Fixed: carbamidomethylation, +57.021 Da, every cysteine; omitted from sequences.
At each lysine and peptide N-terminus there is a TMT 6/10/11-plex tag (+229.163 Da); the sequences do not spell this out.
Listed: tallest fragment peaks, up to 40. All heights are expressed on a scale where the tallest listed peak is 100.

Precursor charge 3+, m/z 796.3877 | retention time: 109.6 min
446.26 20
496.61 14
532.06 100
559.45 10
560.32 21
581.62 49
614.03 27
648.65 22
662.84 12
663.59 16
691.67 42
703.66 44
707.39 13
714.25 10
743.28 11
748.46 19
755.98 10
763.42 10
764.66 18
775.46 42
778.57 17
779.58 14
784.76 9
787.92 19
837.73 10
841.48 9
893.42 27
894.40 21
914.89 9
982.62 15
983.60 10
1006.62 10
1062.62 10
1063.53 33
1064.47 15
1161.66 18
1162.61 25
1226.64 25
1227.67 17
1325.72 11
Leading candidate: ETFGVNNAVYGIDAM(ox)NPSSR
How sure: 99%
Formula: C99[13C]4H160N27[15N]O35S | Calculated monoisotopic mass: 2386.1426 Da | Precursor mass error: -0.6 ppm | Backbone bonds with an ion: 10 of 19 | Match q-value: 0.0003 | From protein: Eukaryotic translation initiation factor 3 subunit J (EIF3J, O75822) | Residues: 134-153 | Organism: Homo sapiens | Precursor neutral mass: 2386.141 Da | Order not fixed by the main ion series: E1-V5, N7-A8, D13-A14, P17-R20
Fragment matches: [(446.26, "y4"), (532.06, "y10^2 or b8^2"), (560.32, "y5"), (581.62, "b9^2"), (614.03, "y11^2"), (662.84, "b10^2"), (663.59, "y12^2"), (691.67, "b11^2"), (707.39, "y6"), (755.98, "y14^2"), (763.42, "b5"), (893.42, "y8"), (1006.62, "y9 or y19-17^2"), (1062.62, "b8"), (1063.53, "y10 or b18^2"), (1161.66, "b9"), (1226.64, "y11"), (1227.67, "y11 M+1"), (1325.72, "y12")]

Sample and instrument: The sample is from Homo sapiens. Conditions of this sample: run type: fraction series; strain: Jurkat; material: cells; health: T-cell acute lymphoblastic leukemia cell line; time: 4 hours; tmt channels: vehicle (DMSO) x3, ALV1 1 µM, ALV2 1 µM; fraction: 22. The protease here was trypsin. Acquisition details: instrument Orbitrap Fusion Lumos, fragmentation CID. Expect fragment mass errors of up to 0.5 m/z.